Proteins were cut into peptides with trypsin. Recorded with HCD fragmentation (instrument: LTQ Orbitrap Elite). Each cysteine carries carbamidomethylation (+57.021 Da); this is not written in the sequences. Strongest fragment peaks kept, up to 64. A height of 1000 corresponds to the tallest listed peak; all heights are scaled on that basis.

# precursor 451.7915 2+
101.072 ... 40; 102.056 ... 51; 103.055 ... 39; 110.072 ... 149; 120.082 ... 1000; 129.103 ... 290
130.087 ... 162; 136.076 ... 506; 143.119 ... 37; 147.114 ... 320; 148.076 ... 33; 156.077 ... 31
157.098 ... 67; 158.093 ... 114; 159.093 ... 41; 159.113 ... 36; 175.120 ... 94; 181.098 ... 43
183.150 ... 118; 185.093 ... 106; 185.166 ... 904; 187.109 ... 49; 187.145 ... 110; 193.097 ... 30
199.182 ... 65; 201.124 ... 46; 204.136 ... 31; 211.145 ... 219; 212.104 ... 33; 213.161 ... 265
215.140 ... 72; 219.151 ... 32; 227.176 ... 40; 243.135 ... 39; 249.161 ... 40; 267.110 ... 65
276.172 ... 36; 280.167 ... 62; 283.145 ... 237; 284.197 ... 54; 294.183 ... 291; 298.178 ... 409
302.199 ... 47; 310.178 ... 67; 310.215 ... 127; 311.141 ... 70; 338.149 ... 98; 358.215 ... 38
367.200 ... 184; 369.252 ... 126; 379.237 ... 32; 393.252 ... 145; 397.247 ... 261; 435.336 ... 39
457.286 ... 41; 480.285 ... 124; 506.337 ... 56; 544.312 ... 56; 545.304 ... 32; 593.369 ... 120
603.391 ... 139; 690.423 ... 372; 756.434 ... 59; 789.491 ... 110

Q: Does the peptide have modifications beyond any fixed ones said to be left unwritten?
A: No modification to report.

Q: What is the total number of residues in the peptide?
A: It has 8 residues.

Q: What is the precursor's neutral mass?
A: Mass (neutral) 901.568 Da, computed as (m/z − 1.00728) × 2.

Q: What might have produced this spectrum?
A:
1. IVSPLVFK [confident]

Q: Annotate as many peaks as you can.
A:
147.114 y1
294.183 y2
393.252 y3
506.337 y4
603.391 y5
302.199 y5²⁺
690.423 y6
789.491 y7
213.161 b2
397.247 b4
129.103 y1-H2O
130.087 y1-NH3
276.172 y2-H2O
379.237 b4-H2O
185.166 a2
369.252 a4
157.098 int(SP-CO)
159.113 int(VS-CO)
183.150 int(PL-CO)
185.093 int(SP)
187.109 int(VS)
211.145 int(PL)
280.167 int(SPL-H2O)
298.178 int(SPL)
310.215 int(PLV)
457.286 int(PLVF)
120.082 imm F

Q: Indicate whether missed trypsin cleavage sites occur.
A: Missed sites: 0.

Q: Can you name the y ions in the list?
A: y1, y2, y3, y4, y5, y6 and y7.

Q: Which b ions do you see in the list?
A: b2 and b4.